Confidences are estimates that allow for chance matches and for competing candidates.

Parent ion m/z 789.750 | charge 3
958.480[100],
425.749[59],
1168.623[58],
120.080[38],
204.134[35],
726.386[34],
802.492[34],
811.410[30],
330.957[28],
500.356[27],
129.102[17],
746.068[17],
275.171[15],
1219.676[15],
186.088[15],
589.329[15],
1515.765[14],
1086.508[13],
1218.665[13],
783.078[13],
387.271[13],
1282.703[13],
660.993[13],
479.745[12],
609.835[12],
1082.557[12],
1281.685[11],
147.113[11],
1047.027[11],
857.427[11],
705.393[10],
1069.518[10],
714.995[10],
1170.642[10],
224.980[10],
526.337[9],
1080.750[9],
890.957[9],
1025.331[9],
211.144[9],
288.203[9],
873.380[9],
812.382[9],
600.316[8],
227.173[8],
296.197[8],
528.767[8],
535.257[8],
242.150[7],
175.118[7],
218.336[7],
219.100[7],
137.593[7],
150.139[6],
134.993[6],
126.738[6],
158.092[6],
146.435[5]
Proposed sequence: (pyro)-QMLGERLFPLIQTMHSNLAGK, 99%
Molecular formula: C105H171N29O29S2 | Calculated monoisotopic mass: 2366.2239 Da | Matched intensity: 50% | Backbone bonds with an ion: 11 of 20 | Protein: Polyadenylate-binding protein 4 (PABPC4, Q13310) | Protein's organism: Homo sapiens | Observed mass: 2366.228 Da | Residues whose order the peaks leave open: Q1-L7, P9-L10, S16-L18
Peak assignments: 120.080 is imm F | 129.102 is y1-18 | 147.113 is y1 | 204.134 is y2 | 211.144 is int. PL | 227.173 is int. LI | 242.150 is int. IQ | 275.171 is y3 | 479.745 is b8^2 | 535.257 is y10-17^2 | 589.329 is y6 | 600.316 is y11^2 | 705.393 is b12^2 | 726.386 is y7 | 811.410 is b7 | 857.427 is y8 | 958.480 is b8 | 1047.027 is b18^2 | 1069.518 is y10-17 | 1082.557 is b19^2 | 1168.623 is b10 | 1281.685 is b11

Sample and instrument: This sample is of Homo sapiens origin. The study asks whether the miRNA silencing factor GW182 from the cnidarian Nematostella works like its bilaterian counterparts. Fragments and mutants of Nematostella GW182 were used as baits for affinity purification from human HEK293 cells, with GST as the control, in two replicate series, to identify interaction partners such as CCR4-NOT and Argonaute. Sample conditions: strain: HEK293; material: cells; method: affinity purification LC-MS/MS, Q Exactive. Peptides were generated by digestion with trypsin. The experiment used HCD for fragmentation.